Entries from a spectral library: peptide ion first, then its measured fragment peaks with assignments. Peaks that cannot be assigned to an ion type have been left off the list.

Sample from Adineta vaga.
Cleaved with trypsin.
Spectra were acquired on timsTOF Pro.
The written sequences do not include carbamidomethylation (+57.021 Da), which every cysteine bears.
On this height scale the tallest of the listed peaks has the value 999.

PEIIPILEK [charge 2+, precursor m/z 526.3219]
211.1462 14 internal-IP
227.1021 87 b2
258.1461 62 y2-H2O
276.1550 23 y2
312.1877 15 a3
324.2275 58 internal-IIP
340.1873 311 b3
389.2427 173 y3
425.2785 81 a4
437.3136 57 internal-IIPI
453.2735 300 b4
502.3263 26 y4
522.3318 57 a5
550.3211 148 b5
581.3663 55 y5-H2O
599.3762 999 y5
635.4113 28 a6
663.4096 140 b6
694.4468 30 y6-H2O
712.4594 391 y6
825.5459 302 y7
936.5733 18 y8-H2O
954.5829 280 y8
Est. probability: 99%

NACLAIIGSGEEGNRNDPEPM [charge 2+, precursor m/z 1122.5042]
328.1047 58 b3-H2O
346.1152 119 b3
459.2043 171 b4
473.2081 181 y4
513.2194 153 b5-NH3
530.2399 828 b5
626.2984 156 b6-NH3
643.3230 999 b6
728.4114 142 a7
739.3790 72 b7-NH3
756.4073 485 b7
796.3997 68 b8-NH3
813.4276 166 b8
858.3773 148 y7
900.4615 97 b9
999.4512 158 b19^2+
1113.4985 97 parent-H2O^2+
1113.9788 88 parent-NH3^2+
1114.4899 186 parent-NH3^2+ M+1
1488.5977 343 y14
1601.6974 186 y15
Est. probability: 99%

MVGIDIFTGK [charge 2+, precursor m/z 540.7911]
305.1778 67 y3
399.2260 102 internal-GIDI
434.2411 91 y4-H2O
452.2519 156 y4
477.2325 43 internal-DIFT
516.2440 53 b5
565.3378 82 y5
680.3588 265 y6
793.4382 44 y7
850.4653 999 y8
949.5345 152 y9
Est. probability: 99%

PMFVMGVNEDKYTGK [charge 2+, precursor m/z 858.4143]
305.1866 174 y3
376.1703 833 b3
378.1841 266 internal-MFV
475.2375 999 b4
606.2733 179 b5
663.3010 339 b6
734.3690 176 a7
744.3672 286 y13^2+
762.3756 224 b7
849.4079 351 parent-H2O^2+
876.4041 233 b8
954.4501 567 y8
1110.5406 698 y10
1120.4623 158 b10
1224.5631 158 y11-NH3
1241.5822 600 y11
Est. probability: 99%